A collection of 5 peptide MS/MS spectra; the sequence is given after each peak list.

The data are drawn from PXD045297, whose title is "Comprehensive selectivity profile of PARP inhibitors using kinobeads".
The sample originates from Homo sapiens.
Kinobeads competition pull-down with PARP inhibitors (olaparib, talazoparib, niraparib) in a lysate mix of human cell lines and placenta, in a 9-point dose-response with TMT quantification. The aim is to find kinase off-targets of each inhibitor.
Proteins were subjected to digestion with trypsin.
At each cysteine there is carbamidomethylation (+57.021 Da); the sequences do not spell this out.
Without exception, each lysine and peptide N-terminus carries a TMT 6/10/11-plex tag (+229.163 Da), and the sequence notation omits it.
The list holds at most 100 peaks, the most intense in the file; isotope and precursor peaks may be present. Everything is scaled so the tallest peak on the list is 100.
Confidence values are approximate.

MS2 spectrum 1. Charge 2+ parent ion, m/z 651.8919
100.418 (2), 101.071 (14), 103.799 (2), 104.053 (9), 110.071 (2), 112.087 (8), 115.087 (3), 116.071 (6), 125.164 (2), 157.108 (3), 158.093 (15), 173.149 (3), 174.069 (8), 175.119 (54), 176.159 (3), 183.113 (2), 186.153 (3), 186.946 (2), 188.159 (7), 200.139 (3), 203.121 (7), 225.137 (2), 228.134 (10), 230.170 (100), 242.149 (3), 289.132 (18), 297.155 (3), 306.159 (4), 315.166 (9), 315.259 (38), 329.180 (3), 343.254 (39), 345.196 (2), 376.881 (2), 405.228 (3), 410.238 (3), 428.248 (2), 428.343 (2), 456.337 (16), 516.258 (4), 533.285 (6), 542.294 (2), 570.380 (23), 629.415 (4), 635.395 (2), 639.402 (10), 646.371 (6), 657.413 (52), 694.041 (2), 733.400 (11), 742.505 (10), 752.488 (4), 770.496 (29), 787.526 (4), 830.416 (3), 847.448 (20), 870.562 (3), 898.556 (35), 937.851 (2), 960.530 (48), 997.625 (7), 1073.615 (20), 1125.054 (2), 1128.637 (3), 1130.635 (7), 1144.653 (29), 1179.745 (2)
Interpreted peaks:
mz,ion
175.119,y_1
306.159,y_2
405.228,y_3
533.285,y_4
646.371,y_5
733.400,y_6
847.448,y_7
960.530,y_8
343.254,b_1
456.337,b_2
570.380,b_3
657.413,b_4
770.496,b_5
898.556,b_6
997.625,b_7
157.108,y_1-H2O
158.093,y_1-NH3
289.132,y_2-NH3
516.258,y_4-NH3
830.416,y_7-NH3
639.402,b_4-H2O
752.488,b_5-H2O
315.259,a_1
428.343,a_2
629.415,a_4
742.505,a_5
870.562,a_6
200.139,int. LN-CO
228.134,int. LN
242.149,int. IQ
297.155,int. LNS-H2O
315.166,int. LNS
329.180,int. SIQ
428.248,int. LNSI
101.071,immonium Q
104.053,immonium M
112.087,immonium R-NH3
230.170,tag ion
Top candidate: ILNSIQVMR [very high, 99%]
Cleavages seen: 8 of 8; Neutral mass: 1301.769 Da

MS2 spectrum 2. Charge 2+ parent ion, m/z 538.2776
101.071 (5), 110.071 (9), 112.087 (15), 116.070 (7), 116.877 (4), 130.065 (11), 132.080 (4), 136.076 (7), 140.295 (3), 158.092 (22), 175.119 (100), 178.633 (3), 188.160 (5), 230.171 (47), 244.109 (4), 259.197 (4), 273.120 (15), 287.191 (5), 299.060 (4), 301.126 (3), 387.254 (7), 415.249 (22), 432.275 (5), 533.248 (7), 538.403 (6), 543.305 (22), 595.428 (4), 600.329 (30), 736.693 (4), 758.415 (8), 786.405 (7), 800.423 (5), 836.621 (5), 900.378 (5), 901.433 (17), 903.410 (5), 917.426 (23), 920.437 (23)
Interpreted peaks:
mz,ion
175.119,y_1
533.248,y_4
287.191,b_1
415.249,b_2
543.305,b_3
600.329,b_4
786.405,b_5
901.433,b_6
158.092,y_1-NH3
273.120,y_2-NH3
259.197,a_1
387.254,a_2
758.415,a_5
244.109,int. GW
101.071,immonium Q
112.087,immonium R-NH3
230.171,tag ion
Top candidate: GQQGWDR [high, 95%]
Cleavages seen: 6 of 6; Neutral mass: 1074.541 Da

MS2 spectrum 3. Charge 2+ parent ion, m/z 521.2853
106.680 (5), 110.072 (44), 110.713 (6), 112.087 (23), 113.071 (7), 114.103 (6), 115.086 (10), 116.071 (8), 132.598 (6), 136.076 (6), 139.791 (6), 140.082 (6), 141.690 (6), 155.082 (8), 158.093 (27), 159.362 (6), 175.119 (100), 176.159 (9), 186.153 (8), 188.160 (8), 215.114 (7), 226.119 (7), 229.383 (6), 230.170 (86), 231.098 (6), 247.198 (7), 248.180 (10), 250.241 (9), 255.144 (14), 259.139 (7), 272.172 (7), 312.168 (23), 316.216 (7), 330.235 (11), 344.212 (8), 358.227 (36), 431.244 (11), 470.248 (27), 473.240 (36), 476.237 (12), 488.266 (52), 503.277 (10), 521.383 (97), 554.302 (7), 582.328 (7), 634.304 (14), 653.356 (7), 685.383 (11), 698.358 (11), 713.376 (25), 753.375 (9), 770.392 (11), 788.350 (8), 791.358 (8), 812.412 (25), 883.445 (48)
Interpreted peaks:
mz,ion
175.119,y_1
272.172,y_2
554.302,y_5
698.358,y_7
344.212,b_1
431.244,b_2
488.266,b_3
713.376,b_5
770.392,b_6
158.093,y_1-NH3
255.144,y_2-NH3
312.168,y_3-NH3
753.375,b_6-NH3
316.216,a_1
685.383,a_5
112.087,immonium R-NH3
230.170,tag ion
Top candidate: NSGPQGPR [high, 95%]
Cleavages seen: 6 of 7; Neutral mass: 1040.556 Da

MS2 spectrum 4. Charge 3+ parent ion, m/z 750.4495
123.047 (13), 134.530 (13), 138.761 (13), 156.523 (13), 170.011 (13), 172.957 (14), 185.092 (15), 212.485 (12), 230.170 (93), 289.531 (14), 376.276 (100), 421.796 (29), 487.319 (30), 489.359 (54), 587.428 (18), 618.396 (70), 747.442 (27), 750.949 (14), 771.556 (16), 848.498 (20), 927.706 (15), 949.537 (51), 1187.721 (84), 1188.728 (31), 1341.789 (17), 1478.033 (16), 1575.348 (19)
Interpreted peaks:
mz,ion
376.276,y_1
489.359,y_2
618.396,y_3
747.442,y_4
848.498,y_5
949.537,y_6
587.428,b_1
771.556,b_3
421.796,b_4++
487.319,b_5++
1187.721,b_7
230.170,tag ion
1188.728,b_7 isotope
Top candidate: KLAAMVDITTEELK [very high, 99%]
Cleavages seen: 11 of 13; Neutral mass: 2248.327 Da

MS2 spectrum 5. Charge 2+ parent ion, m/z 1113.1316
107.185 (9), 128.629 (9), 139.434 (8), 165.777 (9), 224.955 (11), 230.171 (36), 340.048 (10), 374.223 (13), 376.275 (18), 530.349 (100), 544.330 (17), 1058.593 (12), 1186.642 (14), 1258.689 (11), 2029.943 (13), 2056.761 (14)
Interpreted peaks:
mz,ion
376.275,y_1
530.349,y_3
374.223,b_2
544.330,b_4
1186.642,b_10
230.171,tag ion
Top candidate: GSLGPTLTTEAPAAAQPGK [high, 90%]
Cleavages seen: 5 of 18; Neutral mass: 2224.249 Da